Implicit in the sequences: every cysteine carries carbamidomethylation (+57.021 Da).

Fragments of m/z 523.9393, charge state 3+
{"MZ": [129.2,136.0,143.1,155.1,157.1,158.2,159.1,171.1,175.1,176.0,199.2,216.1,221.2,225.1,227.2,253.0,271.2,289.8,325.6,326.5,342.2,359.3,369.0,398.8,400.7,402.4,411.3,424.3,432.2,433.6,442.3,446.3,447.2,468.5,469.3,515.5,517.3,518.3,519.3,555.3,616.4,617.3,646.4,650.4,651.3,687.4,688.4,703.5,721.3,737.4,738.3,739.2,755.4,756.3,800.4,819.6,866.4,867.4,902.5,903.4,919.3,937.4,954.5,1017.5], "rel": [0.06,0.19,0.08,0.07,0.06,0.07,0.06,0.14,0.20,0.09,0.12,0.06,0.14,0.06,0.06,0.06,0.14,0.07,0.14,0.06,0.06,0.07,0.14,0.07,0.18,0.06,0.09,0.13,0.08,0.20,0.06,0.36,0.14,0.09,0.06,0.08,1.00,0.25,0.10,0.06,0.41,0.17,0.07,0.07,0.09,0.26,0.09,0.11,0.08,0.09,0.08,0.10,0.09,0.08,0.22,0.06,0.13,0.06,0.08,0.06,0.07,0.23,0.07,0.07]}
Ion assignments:
  175.1 y1 +R
  359.3 y3 +AL
  446.3 y4 +S
  517.3 y5 +A
  616.4 y6 +V
  687.4 y7 +A
  902.5 y9 +SQ
  1017.5 y10 +D
  721.3 y14++
  216.1 b2 +QS
  755.4 b7
  442.3 b8++ +Q
  954.5 b9 +A
  157.1 y1-H2O
  158.2 y1-NH3
  271.2 y2-NH3
  342.2 y3-NH3
  651.3 b6-NH3
  866.4 b8-NH3
  937.4 b9-NH3
  447.2 y4 isotope
  518.3 y5 isotope
  617.3 y6 isotope
  688.4 y7 isotope
  867.4 b8-NH3 isotope
Hits:
1. QSISHDSQAVASALR (0.99)
Chemical formula: C64H108N22O24 | Calculated monoisotopic mass: 1568.7907 Da | Precursor mass error: +3.4 ppm | Intensity explained: 53%

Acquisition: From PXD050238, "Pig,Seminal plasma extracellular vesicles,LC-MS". organism=Sus scrofa domesticus. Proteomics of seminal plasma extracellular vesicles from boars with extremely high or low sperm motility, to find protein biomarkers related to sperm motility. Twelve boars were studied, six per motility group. Recorded for this sample: strain: Yorkshire; material: seminal plasma extracellular vesicles; extract: ultracentrifugation-isolated vesicles, urea lysis, FASP trypsin digest. The peptides result from digestion with trypsin. Fragmentation by HCD; spectra measured on Orbitrap Fusion. Fragment m/z values are accurate only to about 0.5.